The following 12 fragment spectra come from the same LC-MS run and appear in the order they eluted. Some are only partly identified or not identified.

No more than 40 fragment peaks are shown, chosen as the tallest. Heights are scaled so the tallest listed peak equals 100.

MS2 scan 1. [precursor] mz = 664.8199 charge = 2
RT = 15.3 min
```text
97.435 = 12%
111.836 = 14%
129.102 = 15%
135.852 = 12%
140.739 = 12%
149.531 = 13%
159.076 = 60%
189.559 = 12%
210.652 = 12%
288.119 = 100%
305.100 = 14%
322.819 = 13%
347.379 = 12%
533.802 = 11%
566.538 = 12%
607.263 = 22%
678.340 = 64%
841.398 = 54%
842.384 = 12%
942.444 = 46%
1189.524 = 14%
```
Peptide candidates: {"TGEVTYSTQTNK": "90%"}
Backbone bonds with an ion: 5 of 11
Residues the ladder does not order: T1-G2, S7-K12
Ions assigned: [(129.102, "y1-H2O"), (159.076, "b2"), (288.119, "b3"), (678.340, "y6"), (841.398, "y7"), (942.444, "y8")]

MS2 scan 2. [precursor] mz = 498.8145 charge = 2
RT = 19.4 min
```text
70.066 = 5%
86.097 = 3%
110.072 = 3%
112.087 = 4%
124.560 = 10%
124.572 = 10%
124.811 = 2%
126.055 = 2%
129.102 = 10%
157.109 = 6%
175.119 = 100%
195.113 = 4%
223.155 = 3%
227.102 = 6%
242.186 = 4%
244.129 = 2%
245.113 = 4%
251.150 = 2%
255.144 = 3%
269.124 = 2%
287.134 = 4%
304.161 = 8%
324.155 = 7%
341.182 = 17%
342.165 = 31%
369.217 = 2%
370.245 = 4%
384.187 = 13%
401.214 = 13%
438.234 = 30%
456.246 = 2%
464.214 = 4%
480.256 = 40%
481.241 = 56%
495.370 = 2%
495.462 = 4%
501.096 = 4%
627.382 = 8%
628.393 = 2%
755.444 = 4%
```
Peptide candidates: {"LKQPLLER": "35%"}
Ions assigned: [(70.066, "imm P"), (86.097, "imm L/I"), (112.087, "imm R-NH3"), (157.109, "y1-H2O"), (175.119, "y1"), (242.186, "b2"), (287.134, "y2-NH3"), (304.161, "y2"), (369.217, "y6-H2O(2+)"), (370.245, "b3"), (627.382, "y5"), (755.444, "y6")]

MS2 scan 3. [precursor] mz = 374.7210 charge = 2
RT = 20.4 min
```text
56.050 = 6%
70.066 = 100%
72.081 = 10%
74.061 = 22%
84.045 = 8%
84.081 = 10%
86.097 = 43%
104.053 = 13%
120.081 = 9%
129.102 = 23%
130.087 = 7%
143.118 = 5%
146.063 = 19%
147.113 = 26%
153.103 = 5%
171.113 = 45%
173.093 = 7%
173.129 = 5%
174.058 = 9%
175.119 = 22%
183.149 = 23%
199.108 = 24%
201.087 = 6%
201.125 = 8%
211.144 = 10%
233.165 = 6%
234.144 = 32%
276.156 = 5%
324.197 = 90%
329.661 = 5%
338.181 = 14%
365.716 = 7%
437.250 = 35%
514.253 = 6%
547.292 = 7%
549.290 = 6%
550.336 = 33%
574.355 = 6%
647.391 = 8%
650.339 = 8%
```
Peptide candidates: {"TPGFAKK": "25%"}
Ions assigned: [(70.066, "imm P"), (74.061, "a1"), (84.081, "imm K-NH3"), (120.081, "imm F"), (129.102, "y1-H2O"), (130.087, "y1-NH3"), (147.113, "y1"), (171.113, "a2"), (199.108, "b2"), (324.197, "y6(2+)"), (365.716, "parent-H2O(2+)"), (550.336, "y5"), (647.391, "y6")]

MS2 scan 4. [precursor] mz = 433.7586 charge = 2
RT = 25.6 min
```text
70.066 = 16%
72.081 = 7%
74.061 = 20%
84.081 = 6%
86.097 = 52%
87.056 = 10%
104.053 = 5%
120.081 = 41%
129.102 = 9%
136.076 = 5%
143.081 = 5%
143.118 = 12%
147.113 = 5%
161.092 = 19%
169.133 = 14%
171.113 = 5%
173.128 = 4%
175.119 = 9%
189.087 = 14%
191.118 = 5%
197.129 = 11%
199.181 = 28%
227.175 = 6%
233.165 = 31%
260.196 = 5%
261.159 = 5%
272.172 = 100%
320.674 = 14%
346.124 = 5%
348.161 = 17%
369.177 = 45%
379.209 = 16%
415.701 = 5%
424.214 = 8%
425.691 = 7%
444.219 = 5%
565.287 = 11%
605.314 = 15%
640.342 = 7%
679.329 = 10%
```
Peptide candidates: {"LIPVGDPR": "50%"}
Ions assigned: [(70.066, "imm P"), (72.081, "imm V"), (86.097, "imm L/I"), (175.119, "y1"), (199.181, "a2"), (227.175, "b2"), (272.172, "y2"), (320.674, "y6(2+)"), (369.177, "int. PVGD"), (444.219, "y4"), (640.342, "y6")]

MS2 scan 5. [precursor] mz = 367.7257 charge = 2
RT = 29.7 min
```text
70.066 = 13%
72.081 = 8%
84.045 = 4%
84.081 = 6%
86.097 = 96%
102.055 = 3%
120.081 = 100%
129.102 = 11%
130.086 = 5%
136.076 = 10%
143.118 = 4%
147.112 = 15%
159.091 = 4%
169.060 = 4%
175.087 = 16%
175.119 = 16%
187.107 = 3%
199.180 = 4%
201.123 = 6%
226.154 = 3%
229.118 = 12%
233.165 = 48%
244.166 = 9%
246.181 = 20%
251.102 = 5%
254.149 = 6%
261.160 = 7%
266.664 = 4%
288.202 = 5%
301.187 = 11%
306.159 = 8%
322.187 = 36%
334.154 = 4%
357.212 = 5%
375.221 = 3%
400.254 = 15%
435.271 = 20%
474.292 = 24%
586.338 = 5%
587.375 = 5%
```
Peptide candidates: not identified

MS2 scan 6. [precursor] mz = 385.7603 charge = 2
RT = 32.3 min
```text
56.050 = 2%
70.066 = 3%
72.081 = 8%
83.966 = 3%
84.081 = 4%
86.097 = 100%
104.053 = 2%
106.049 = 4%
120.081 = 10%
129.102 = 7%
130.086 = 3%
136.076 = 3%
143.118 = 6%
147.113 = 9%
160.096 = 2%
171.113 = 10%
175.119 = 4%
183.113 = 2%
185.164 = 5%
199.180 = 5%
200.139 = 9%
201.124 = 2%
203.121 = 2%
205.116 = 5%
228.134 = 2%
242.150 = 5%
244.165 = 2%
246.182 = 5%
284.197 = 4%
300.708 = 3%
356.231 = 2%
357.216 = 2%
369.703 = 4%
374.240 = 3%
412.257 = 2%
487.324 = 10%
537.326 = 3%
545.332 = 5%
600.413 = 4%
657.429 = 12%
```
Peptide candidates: {"LGILQVK": "90%"}
Backbone bonds with an ion: 6 of 6
Residues the ladder does not order: none
Ions assigned: [(72.081, "imm V"), (84.081, "imm K-NH3"), (86.097, "imm L/I"), (129.102, "y1-H2O"), (130.086, "y1-NH3"), (143.118, "a2"), (147.113, "y1"), (171.113, "b2"), (200.139, "int. QV-CO"), (228.134, "int. QV"), (242.150, "int. LQ"), (244.165, "y4(2+)"), (246.182, "y2"), (284.197, "b3"), (300.708, "y5(2+)"), (356.231, "y3-H2O"), (357.216, "y3-NH3"), (374.240, "y3"), (412.257, "int. GILQ"), (487.324, "y4"), (600.413, "y5"), (657.429, "y6")]

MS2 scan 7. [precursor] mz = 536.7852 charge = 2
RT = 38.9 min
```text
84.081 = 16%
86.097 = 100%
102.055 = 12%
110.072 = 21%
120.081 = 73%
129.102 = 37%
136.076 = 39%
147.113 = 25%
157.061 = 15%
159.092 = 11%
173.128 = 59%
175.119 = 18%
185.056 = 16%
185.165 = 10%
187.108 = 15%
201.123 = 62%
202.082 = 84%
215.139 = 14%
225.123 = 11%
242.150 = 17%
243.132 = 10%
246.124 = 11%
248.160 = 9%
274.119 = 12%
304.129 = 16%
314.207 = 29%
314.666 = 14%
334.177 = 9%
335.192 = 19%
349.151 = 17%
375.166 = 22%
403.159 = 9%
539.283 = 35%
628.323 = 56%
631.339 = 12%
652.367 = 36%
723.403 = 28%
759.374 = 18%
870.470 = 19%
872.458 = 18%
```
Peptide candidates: {"SLLMPQPMR": "70%"}
Ions assigned: [(86.097, "imm L/I"), (173.128, "a2"), (175.119, "y1"), (201.123, "b2"), (314.207, "b3"), (314.666, "y5(2+)"), (628.323, "y5")]
Probable co-eluting peptide: SNFALGFSTK (2+), giving y1 147.113, b2 202.082, y2 248.160, y3 335.192, b3 349.151, y5 539.283, y6 652.367, y7 723.403, y8 870.470

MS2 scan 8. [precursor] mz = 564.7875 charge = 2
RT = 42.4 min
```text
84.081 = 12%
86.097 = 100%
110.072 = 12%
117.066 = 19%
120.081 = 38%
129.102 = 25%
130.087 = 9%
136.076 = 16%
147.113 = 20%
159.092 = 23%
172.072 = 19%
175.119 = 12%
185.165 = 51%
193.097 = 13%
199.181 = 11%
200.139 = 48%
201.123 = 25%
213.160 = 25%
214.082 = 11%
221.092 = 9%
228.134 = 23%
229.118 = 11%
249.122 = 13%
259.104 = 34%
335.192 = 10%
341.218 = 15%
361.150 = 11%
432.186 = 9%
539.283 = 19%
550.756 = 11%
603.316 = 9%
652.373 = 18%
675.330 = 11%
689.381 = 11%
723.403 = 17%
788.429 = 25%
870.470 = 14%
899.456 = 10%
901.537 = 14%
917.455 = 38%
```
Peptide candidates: unassigned

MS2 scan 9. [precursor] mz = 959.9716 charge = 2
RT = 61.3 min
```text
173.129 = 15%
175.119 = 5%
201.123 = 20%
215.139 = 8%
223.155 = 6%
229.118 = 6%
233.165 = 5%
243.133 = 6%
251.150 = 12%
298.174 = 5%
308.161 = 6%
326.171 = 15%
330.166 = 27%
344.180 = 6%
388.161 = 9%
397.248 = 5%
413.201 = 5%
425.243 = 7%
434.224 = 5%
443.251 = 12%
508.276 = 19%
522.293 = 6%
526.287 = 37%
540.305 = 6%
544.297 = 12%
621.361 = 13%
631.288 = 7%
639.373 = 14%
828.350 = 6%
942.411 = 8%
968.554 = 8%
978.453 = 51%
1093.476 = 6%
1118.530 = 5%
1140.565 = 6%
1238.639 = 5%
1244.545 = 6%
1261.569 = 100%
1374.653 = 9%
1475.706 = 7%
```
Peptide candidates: not identified

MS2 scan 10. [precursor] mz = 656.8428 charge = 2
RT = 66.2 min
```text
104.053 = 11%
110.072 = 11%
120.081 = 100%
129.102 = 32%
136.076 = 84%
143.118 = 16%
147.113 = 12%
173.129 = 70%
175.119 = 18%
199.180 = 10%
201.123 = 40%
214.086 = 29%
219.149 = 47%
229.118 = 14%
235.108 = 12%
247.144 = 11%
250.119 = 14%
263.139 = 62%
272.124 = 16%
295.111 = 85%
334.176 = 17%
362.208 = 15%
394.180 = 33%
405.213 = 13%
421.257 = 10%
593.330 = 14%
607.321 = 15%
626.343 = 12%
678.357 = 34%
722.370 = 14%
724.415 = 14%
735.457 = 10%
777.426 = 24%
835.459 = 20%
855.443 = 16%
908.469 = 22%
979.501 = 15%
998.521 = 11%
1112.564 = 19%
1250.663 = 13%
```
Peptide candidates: {"GIYAMVAADVFR": "95%"}
Backbone bonds with an ion: 7 of 11
Residues the ladder does not order: G1-Y3, A8-D9, V10-F11
Ions assigned: [(104.053, "imm M"), (120.081, "imm F"), (136.076, "imm Y"), (143.118, "a2"), (175.119, "y1"), (334.176, "b3"), (405.213, "b4"), (421.257, "y3"), (607.321, "y5"), (678.357, "y6"), (777.426, "y7"), (908.469, "y8"), (979.501, "y9")]

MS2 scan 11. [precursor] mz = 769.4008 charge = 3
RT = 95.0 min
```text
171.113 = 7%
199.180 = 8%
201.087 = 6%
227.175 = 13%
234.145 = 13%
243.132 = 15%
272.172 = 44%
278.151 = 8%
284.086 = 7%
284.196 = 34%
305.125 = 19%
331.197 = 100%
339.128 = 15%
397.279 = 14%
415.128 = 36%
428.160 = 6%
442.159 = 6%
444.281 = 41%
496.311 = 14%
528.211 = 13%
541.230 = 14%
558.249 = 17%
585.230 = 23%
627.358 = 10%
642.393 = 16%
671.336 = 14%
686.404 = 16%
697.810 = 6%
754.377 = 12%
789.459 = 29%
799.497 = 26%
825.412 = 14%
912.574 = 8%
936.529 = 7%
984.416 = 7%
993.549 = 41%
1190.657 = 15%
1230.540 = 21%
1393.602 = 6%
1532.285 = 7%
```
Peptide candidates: unassigned

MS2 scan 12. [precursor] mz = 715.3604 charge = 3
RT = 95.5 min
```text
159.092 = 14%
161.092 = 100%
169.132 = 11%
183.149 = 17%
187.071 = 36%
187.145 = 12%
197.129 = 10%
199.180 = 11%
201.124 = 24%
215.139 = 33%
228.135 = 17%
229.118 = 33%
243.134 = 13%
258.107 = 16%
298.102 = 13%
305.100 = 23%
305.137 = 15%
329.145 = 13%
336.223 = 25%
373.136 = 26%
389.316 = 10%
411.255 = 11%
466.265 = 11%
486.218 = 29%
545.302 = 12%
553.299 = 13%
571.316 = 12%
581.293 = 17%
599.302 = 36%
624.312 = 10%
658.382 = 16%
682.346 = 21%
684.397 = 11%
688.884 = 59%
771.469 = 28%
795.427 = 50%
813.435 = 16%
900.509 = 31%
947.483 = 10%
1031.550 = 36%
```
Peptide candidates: not identified

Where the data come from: Species: Psylliodes chrysocephalus. Recorded for this sample: material: whole body, adult females (pool of 4). Enzymatic digestion was performed using trypsin. Acquired on Q Exactive with HCD.